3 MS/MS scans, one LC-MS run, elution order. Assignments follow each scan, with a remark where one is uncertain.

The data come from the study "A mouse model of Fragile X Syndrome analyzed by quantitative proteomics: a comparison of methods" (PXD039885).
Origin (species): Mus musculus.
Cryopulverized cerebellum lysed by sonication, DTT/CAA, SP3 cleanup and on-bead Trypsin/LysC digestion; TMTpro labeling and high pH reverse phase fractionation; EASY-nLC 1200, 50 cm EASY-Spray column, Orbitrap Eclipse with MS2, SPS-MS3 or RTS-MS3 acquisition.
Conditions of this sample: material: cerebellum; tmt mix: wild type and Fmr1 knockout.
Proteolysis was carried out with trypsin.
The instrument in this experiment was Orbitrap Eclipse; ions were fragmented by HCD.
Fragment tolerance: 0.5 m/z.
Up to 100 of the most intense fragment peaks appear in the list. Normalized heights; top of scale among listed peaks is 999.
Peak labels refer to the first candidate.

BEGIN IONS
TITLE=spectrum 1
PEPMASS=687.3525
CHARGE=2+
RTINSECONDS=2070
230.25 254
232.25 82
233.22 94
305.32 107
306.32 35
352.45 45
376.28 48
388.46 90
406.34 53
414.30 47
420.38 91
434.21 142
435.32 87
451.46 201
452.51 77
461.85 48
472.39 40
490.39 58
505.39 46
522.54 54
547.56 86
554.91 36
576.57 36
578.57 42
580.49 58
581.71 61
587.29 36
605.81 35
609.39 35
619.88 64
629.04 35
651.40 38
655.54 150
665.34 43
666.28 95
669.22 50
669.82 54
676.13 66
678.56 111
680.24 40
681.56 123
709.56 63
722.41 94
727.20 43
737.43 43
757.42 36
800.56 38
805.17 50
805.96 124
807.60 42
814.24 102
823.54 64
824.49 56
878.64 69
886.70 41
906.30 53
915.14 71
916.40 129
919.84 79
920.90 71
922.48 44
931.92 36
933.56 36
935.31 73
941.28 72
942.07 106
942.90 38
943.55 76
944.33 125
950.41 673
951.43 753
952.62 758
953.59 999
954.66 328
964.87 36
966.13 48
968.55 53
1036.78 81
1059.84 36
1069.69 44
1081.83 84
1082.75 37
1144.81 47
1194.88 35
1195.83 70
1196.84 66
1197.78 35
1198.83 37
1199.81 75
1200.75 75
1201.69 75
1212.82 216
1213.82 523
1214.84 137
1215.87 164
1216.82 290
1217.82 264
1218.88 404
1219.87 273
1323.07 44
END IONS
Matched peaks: 420.38: b1+ +[TMTpro]-D, 665.34: b4+ +SAS, 722.41: b5+ +G, 922.48: b7+ +LS, 434.21: y3-H2O+ or y8++, 678.56: prec-H2O++
Proposed peptide: [TMTpro]-DSASGLSNYR, leaning

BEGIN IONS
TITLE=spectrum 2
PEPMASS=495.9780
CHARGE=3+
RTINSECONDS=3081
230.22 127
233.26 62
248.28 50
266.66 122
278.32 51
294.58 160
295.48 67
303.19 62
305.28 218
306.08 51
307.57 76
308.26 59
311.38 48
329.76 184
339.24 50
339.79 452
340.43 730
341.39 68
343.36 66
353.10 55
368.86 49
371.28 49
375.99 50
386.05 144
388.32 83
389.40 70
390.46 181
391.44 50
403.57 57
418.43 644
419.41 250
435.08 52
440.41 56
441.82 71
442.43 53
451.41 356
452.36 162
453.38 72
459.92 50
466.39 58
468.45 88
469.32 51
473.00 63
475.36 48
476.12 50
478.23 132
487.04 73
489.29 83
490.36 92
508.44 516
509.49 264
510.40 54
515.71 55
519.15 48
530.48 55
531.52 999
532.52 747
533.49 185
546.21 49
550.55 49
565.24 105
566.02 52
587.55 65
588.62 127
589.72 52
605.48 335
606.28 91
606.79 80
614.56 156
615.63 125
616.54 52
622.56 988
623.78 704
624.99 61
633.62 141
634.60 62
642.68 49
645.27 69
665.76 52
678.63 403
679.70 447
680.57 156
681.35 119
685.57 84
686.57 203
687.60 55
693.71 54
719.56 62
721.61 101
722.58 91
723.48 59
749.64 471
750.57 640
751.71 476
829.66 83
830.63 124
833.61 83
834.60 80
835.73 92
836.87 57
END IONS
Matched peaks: -
Proposed peptide: no peptide assigned

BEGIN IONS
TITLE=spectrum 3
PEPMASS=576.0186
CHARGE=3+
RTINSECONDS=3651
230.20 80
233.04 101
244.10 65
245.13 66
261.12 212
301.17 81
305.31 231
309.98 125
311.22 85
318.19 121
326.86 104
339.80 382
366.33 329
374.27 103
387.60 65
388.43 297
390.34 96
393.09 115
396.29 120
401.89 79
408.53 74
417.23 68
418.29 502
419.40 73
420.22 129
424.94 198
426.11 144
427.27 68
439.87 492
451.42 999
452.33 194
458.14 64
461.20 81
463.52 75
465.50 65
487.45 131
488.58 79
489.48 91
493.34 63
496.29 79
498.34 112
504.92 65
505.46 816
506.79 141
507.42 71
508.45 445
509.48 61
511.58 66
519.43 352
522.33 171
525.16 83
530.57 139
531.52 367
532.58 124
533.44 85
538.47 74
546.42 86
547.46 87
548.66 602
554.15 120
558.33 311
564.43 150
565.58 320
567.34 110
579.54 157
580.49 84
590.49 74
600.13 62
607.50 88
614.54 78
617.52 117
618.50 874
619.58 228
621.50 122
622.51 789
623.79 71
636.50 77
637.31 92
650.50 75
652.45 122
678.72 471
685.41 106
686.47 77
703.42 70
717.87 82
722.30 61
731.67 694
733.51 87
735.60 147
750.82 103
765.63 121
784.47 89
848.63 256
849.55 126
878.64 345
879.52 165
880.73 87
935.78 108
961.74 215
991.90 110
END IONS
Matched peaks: 451.42: y1+ +K[TMTpro], 565.58: y2+ +N, 622.51: y3+ +G, 735.60: y4+ +L, 848.63: y5+ +L, 424.94: y5++, 498.34: y6++ +M[Oxidation], 519.43: b2+ +[TMTpro]-DV, 618.50: b3+ +V, 731.67: b4+ +I, 878.64: b5+ +M[Oxidation], 439.87: b5++, 547.46: y2-H2O+, 590.49: a3+, 452.33: y1+ 13C, 619.58: b3+ 13C, 849.55: y5+ 13C, 879.52: b5+ 13C
Proposed peptide: [TMTpro]-DVVIM[Oxidation]LLGNK[TMTpro], leaning / [TMTpro]-DVVLM[Oxidation]LLGNK[TMTpro], doubtful
The I/L forms fit the peaks equally well.